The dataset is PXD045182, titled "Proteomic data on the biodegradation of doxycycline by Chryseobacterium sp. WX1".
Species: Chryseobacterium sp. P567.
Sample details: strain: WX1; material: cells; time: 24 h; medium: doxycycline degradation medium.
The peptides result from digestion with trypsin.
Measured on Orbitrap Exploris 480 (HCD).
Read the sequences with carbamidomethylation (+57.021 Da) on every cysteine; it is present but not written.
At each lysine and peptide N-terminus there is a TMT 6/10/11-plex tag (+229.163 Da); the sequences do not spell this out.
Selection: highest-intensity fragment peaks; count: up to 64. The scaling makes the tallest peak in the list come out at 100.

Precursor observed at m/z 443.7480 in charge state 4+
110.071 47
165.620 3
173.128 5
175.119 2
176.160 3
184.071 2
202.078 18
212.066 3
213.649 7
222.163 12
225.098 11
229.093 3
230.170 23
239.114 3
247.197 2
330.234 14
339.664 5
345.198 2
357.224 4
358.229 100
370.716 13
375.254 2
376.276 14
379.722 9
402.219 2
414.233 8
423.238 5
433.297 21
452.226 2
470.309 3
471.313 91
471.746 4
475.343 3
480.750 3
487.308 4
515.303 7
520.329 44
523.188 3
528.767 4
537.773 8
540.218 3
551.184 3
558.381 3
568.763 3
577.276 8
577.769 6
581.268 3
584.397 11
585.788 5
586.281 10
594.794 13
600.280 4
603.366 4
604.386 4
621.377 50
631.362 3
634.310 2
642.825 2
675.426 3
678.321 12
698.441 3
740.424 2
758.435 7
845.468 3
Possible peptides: {"QILNNDSHTSGK": "99%"}
Molecular formula: C69[13C]8H128N20[15N]2O25
Bonds covered: 11 of 11
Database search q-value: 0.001
Protein match: YfhO family protein (EU348_03905, A0A411DJ04)
Observed mass: 1770.963 Da
Residues the ladder does not order: none
Labelled peaks:
110.071,imm(H)
225.098,int. SH
229.093,int. NN
230.170,cleaved tag
239.114,int. HT
330.234,a1
358.229,b1
370.716,y5-H2O++
376.276,y1
379.722,y5++
414.233,y6-H2O++
423.238,y6++
433.297,y2
471.313,b2
471.746,y7-H2O++
480.750,y7++
520.329,y3
528.767,y8-H2O++
537.773,y8++
584.397,b3
585.788,y9-H2O++
586.281,y9-NH3++
594.794,y9++
603.366,y4-H2O
621.377,y4
642.825,y10-NH3++
698.441,b4
740.424,y5-H2O
758.435,y5
845.468,y6